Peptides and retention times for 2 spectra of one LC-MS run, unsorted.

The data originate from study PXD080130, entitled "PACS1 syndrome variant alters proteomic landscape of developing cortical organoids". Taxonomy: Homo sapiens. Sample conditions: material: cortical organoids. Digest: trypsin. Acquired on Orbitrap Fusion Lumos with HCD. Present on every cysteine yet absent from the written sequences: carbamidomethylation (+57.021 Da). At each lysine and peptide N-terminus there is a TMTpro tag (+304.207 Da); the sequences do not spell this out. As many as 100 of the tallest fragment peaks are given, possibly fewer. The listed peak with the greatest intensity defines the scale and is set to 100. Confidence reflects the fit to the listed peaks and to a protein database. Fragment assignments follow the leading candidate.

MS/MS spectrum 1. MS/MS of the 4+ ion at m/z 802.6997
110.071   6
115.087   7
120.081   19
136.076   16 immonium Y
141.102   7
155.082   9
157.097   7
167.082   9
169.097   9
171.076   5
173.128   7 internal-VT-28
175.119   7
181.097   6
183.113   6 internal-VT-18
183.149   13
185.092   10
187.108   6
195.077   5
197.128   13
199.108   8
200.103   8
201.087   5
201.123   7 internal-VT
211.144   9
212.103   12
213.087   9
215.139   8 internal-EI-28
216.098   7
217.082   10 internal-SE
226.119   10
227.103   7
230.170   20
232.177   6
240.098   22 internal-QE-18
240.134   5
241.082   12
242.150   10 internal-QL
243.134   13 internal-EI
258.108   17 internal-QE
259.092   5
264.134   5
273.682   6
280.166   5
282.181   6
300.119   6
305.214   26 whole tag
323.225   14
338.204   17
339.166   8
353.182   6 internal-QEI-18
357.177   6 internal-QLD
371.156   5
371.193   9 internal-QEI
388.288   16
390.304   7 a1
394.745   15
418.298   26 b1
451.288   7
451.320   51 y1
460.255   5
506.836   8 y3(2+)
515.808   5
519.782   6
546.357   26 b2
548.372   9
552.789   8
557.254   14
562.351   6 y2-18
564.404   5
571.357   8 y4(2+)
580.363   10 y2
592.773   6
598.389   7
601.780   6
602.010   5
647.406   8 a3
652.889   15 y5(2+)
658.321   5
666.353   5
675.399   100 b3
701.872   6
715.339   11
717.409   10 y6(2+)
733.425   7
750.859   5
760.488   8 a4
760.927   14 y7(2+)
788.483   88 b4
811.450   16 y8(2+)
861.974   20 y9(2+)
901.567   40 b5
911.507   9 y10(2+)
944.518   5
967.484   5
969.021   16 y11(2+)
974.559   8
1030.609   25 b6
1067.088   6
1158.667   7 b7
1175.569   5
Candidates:
1. IQEIIEQLDVTTSEYEKEK, 99%
tR = 160.1 min

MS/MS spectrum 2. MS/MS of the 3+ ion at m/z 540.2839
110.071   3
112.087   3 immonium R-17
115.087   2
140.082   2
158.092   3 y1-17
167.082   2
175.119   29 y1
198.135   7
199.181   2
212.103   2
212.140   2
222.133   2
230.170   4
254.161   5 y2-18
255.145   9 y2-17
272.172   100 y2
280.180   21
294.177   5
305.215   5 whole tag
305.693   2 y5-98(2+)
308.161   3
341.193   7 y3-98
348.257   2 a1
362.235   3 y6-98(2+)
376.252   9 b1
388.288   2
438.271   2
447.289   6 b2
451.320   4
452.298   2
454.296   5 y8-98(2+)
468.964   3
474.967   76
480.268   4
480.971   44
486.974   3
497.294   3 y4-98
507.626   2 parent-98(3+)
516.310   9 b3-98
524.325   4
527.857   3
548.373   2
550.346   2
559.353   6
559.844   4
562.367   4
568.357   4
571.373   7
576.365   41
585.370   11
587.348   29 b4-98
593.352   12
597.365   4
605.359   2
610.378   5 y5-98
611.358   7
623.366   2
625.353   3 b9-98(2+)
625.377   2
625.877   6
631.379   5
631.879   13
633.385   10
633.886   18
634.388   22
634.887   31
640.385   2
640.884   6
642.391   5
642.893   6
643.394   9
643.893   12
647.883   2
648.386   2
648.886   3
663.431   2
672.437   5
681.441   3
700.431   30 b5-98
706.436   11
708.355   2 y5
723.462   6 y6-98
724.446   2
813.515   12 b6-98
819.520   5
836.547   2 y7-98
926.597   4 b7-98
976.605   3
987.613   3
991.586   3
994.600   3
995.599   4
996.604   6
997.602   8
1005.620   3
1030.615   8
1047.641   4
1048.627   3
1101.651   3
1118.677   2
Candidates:
1. AAS(ph)ALLLRS(ph)PR, 99%
tR = 98.5 min